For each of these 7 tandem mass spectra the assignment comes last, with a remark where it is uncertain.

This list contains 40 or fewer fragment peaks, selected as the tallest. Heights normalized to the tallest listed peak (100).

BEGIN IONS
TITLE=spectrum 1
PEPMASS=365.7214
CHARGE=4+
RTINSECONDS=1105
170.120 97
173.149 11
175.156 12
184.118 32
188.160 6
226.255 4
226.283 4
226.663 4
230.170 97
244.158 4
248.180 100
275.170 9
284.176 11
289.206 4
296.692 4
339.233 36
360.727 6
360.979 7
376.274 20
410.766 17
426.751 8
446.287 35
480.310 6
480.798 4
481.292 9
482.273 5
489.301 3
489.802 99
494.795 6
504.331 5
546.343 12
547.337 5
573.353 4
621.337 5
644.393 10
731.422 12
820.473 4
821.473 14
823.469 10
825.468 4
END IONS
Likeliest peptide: (+229.16)-HLSEIFQK(+229.16)
Probability: 55%
Competing matches: none close
Precursor neutral mass: 1458.856 Da
Peak identities: 376.27 is y(1), 504.33 is y(2), 184.12 is b(1)^2, 480.31 is b(2), 284.18 is b(3)^2, 244.16 is y(2)-NH3^2, 482.27 is y(6)-NH3^2, 275.17 is b(3)-H2O^2, 339.23 is a(1), 230.17 is cleaved tag

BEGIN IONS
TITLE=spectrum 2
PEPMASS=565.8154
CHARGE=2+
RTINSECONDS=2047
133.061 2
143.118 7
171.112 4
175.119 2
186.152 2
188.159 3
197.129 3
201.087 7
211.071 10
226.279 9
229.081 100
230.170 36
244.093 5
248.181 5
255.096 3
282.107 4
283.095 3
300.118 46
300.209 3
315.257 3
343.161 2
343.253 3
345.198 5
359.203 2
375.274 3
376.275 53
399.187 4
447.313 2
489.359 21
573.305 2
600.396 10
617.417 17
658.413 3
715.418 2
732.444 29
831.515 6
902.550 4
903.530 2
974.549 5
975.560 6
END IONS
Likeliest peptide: (+42.01)-EQVNELK(+229.16)
Probability: 65%
Competing matches: none close
Precursor neutral mass: 1129.616 Da
Peak identities: 376.28 is y(1), 489.36 is y(2), 732.44 is y(4), 831.52 is y(5), 300.12 is b(2), 399.19 is b(3), 600.40 is y(3)-H2O, 715.42 is y(4)-NH3, 282.11 is b(2)-H2O, 283.10 is b(2)-NH3, 244.09 is NE internal, 343.16 is VNE internal, 230.17 is cleaved tag

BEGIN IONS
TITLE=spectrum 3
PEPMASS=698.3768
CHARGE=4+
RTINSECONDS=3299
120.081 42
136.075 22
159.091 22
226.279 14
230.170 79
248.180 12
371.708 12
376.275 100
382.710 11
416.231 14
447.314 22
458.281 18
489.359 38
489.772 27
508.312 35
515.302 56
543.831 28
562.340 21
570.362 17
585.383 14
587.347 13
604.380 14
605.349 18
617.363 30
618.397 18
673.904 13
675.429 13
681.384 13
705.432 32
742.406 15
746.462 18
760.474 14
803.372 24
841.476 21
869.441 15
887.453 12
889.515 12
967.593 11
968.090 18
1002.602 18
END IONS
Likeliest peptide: no reliable match
Precursor neutral mass: 2789.478 Da

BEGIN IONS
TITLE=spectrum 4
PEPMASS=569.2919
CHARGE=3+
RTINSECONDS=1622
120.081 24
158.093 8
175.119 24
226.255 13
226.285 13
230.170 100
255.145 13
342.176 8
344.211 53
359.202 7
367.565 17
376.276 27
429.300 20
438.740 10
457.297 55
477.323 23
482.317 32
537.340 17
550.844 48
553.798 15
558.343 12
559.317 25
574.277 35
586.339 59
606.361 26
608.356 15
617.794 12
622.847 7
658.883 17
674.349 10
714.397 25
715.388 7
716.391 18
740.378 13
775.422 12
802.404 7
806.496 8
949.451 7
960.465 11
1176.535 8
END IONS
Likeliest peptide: (+229.16)-RPC(+57.02)GGFQDSLSPR
Probability: 98%
Competing matches: none close
Error: -1.8 ppm
Share of listed intensity explained: 33%
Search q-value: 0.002
Precursor neutral mass: 1704.854 Da
Order not shown by the fragments: R1-F6, S11-P12
Peak identities: 175.12 is y(1), 359.20 is y(3), 559.32 is y(5), 674.35 is y(6), 802.40 is y(7), 574.28 is b(8)^2, 617.79 is b(9)^2, 158.09 is y(1)-NH3, 255.15 is y(2)-NH3, 342.18 is y(3)-NH3, 740.38 is b(5)-NH3, 120.08 is immonium F, 230.17 is cleaved tag

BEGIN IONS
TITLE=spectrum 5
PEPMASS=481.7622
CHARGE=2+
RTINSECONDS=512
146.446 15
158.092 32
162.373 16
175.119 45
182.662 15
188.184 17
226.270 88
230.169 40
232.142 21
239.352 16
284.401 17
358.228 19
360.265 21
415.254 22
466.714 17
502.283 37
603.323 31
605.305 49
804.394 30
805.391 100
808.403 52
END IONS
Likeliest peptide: (+229.16)-QGSTQGR
Probability: 90%
Competing matches: none close
Error: -4.7 ppm
Share of listed intensity explained: 42%
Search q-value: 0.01
Precursor neutral mass: 961.510 Da
Order not shown by the fragments: none
Peak identities: 175.12 is y(1), 232.14 is y(2), 605.31 is y(6), 358.23 is b(1), 415.25 is b(2), 502.28 is b(3), 603.32 is b(4), 158.09 is y(1)-NH3, 230.17 is cleaved tag

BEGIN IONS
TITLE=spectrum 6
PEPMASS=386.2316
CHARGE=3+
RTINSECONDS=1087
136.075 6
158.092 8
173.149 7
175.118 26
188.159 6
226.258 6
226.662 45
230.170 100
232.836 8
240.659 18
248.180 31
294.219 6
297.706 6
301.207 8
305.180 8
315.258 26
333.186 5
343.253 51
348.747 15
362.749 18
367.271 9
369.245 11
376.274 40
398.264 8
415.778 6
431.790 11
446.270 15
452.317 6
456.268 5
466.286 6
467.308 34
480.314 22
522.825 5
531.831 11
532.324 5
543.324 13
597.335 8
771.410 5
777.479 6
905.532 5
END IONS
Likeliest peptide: (+229.16)-RPMPLSAR
Probability: 90%
Competing matches: none close
Error: -1.7 ppm
Share of listed intensity explained: 29%
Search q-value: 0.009
Precursor neutral mass: 1155.673 Da
Order not shown by the fragments: P2-M3
Peak identities: 175.12 is y(1), 333.19 is y(3), 446.27 is y(4), 543.32 is y(5), 771.41 is y(7), 456.27 is b(6)^2, 158.09 is y(1)-NH3, 597.34 is b(3)-NH3, 230.17 is cleaved tag

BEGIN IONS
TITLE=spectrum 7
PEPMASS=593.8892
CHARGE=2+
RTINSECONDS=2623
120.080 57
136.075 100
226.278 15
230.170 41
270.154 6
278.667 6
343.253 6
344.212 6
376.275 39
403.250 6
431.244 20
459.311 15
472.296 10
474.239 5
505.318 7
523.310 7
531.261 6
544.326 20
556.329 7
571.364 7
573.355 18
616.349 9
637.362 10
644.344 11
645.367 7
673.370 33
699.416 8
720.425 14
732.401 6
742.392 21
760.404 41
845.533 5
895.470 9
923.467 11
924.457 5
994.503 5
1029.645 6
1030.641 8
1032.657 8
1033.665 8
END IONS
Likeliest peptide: unassigned
Precursor neutral mass: 1185.764 Da

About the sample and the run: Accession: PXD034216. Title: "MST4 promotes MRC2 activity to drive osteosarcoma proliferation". Biological source: Homo sapiens. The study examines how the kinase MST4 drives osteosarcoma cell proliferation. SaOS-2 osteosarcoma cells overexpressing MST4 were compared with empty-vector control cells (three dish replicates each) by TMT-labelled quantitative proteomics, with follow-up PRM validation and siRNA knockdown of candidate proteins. Recorded for this sample: strain: SaOS-2; material: osteosarcoma cells; tmt mix: MST4 overexpression and empty vector control, three replicates each. The peptides come from proteins digested with trypsin. MS2 spectra: HCD, acquired on Orbitrap Fusion.